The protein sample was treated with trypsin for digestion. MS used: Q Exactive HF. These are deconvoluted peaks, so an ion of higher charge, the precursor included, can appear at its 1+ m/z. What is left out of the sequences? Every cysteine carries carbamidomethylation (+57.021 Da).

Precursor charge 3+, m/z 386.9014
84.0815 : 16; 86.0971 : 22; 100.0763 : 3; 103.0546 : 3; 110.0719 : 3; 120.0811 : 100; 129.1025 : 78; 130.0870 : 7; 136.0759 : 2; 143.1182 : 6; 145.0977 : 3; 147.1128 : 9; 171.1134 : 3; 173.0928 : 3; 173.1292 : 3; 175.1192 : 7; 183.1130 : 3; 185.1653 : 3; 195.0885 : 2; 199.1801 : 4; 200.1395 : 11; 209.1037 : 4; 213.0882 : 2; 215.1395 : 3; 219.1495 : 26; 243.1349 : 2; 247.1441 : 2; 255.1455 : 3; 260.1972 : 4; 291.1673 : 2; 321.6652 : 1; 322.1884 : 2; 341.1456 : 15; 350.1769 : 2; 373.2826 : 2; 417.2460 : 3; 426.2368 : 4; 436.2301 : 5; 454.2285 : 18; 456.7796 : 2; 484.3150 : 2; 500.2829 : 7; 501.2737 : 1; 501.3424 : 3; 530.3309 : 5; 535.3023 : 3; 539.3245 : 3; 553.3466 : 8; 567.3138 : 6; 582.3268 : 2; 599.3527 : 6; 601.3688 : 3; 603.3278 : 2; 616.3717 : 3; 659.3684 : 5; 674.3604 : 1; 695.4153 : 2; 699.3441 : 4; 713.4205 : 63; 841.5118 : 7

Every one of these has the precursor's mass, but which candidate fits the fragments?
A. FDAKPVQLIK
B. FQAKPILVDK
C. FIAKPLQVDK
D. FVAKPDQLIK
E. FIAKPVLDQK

D: FVAKPDQLIK.

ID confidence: confident, 99%
Peak assignments: K-NH3 immonium 84.0815 | L/I immonium 86.0971 | F immonium 120.0811 | y1-H2O 129.1025 | y1-NH3 130.0870 | VA-CO internal 143.1182 | y1 147.1128 | VA internal 171.1134 | AK internal 200.1395 | PD internal 213.0882 | a2 219.1495 | b2 247.1441 | y2 260.1972 | PDQ internal 341.1456 | y3 373.2826 | PDQL internal 454.2285 | y8 2+ 456.7796 | y4-NH3 484.3150 | y4 501.3424 | PDQLI internal 567.3138 | y5 616.3717 | y6-H2O 695.4153 | y6 713.4205 | y7 841.5118